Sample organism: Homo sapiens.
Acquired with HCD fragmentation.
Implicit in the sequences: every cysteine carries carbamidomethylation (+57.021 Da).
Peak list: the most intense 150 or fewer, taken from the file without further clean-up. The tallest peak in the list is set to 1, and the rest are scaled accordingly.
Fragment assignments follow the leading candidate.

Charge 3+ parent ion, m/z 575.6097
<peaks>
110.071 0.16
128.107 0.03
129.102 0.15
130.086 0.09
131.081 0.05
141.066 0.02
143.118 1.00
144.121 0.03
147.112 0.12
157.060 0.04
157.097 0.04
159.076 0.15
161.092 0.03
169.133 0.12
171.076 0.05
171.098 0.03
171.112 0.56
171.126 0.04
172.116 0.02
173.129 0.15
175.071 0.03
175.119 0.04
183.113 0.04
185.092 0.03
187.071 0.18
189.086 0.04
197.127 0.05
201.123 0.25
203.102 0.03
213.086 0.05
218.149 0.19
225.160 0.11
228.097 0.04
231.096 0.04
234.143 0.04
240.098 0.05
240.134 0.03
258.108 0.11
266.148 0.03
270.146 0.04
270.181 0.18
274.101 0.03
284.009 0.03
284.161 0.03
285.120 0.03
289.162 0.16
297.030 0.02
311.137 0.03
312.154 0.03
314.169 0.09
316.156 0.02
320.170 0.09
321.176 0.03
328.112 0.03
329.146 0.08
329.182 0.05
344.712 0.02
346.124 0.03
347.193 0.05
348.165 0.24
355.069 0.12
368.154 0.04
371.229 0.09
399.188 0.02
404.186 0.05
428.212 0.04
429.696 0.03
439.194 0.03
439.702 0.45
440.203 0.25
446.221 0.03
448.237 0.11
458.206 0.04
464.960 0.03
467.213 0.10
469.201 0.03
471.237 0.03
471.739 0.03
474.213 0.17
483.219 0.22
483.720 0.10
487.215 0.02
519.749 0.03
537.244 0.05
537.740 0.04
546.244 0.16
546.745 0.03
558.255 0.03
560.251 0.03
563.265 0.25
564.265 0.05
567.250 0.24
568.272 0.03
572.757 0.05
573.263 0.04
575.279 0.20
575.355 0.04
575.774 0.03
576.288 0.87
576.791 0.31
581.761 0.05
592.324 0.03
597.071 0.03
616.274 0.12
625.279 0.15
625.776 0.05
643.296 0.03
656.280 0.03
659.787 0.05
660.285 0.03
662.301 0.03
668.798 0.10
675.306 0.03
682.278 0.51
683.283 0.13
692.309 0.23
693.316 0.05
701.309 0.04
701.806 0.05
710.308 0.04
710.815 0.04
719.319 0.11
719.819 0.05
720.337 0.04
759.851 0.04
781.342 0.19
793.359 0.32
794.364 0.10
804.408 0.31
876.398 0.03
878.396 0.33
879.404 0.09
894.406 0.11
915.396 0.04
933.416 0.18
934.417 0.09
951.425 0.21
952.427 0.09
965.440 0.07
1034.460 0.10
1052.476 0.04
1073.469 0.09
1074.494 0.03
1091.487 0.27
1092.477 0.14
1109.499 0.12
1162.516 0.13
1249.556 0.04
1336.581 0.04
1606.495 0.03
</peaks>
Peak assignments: 129.102 y1-H2O | 130.086 y1-NH3 | 131.081 int. SA-CO | 141.066 int. SA-H2O | 143.118 a2 | 144.121 a2 13C | 147.112 y1 | 157.060 int. SS-H2O | 159.076 int. SA | 161.092 int. TS-CO | 171.076 int. TS-H2O | 171.112 b2 | 172.116 b2 13C | 175.071 int. SS | 185.092 int. TT-H2O | 189.086 int. TS | 201.123 y2-NH3 | 203.102 int. TT | 213.086 int. TE-H2O | 218.149 y2 | 231.096 int. TE | 270.181 b3 | 328.112 int. TED-H2O | 329.182 y3-H2O | 346.124 int. TED | 347.193 y3 | 371.229 b4 | 439.194 y8-NH3²⁺ | 448.237 y4 | 467.213 y9-H2O²⁺ | 546.244 y5-NH3 | 563.265 y5 | 564.265 y5 13C | 581.761 y12-H2O²⁺ | 625.279 y13-H2O²⁺ | 625.776 y13-H2O²⁺ 13C | 668.798 y14-H2O²⁺ | 692.309 y6 | 693.316 y6 13C | 719.319 y15-H2O²⁺ | 719.819 y15-H2O²⁺ 13C | 793.359 y7 | 794.364 y7 13C | 876.398 y8-H2O | 894.406 y8 | 933.416 y9-H2O | 934.417 y9-H2O 13C | 951.425 y9 | 952.427 y9 13C | 1034.460 y10-H2O | 1052.476 y10 | 1091.487 y11-H2O | 1092.477 y11-NH3 | 1109.499 y11 | 1162.516 y12-H2O | 1249.556 y13-H2O | 1336.581 y14-H2O
First choice: GIVTSSAGTGTTEDTEAK
Probability correct: 99%
Other candidates: nothing close
Mods: none; Chemical formula: C69H117N19O32; Monoisotopic mass: 1723.8112 Da; Share of listed intensity explained: 45%; From protein: SAP domain-containing ribonucleoprotein (SARNP, P82979); Protein positions: 182-199; Species: Homo sapiens; Stretches of unproven order: G1-I2, S5-A7